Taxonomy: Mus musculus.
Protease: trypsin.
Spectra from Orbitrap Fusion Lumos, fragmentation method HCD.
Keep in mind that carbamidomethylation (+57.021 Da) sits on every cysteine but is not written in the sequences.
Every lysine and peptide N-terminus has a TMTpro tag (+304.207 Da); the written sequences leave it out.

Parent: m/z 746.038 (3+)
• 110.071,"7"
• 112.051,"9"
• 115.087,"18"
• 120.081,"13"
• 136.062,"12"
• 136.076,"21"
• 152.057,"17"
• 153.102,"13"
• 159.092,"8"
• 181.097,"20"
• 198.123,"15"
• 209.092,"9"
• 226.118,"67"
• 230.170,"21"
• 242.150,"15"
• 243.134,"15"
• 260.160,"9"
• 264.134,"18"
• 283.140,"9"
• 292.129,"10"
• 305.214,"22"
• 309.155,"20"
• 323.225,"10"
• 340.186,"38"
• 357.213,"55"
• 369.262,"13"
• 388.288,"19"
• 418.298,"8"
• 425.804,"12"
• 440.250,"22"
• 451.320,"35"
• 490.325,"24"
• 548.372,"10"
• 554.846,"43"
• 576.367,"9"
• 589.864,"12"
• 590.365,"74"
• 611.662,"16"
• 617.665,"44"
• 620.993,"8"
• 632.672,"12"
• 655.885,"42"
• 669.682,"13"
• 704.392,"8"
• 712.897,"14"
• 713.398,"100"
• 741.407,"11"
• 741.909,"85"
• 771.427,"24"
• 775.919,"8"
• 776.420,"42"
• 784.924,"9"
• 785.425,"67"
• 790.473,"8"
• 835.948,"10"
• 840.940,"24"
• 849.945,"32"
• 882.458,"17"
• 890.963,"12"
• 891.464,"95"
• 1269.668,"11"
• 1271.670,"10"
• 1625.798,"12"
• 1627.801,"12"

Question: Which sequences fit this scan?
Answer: KIEEAMDGSET(+79.97)PQL (high) / KIEEAMDGS(+79.97)ETPQL (very low)
Same sequence; the site is what is uncertain.

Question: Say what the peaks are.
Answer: internal-PQ-CO = 198.123 | internal-PQ = 226.118 | y2-H2O = 242.150 | y2-NH3 = 243.134 | y2 = 260.160 | cleaved tag = 305.214 | y3-NH3 = 340.186 | y3 = 357.213 | b1^2+ = 369.262 | b2^2+ = 425.804 | y4-H3PO4 = 440.250 | b3^2+ = 490.325 | b4^2+ = 554.846 | b5^2+ = 590.365 | b6^2+ = 655.885 | b7-H2O^2+ = 704.392 | b7^2+ = 713.398 | b8^2+ = 741.909 | b9-H2O^2+ = 776.420 | b9^2+ = 785.425 | b10-H2O^2+ = 840.940 | b10^2+ = 849.945 | b11-H3PO4^2+ = 891.464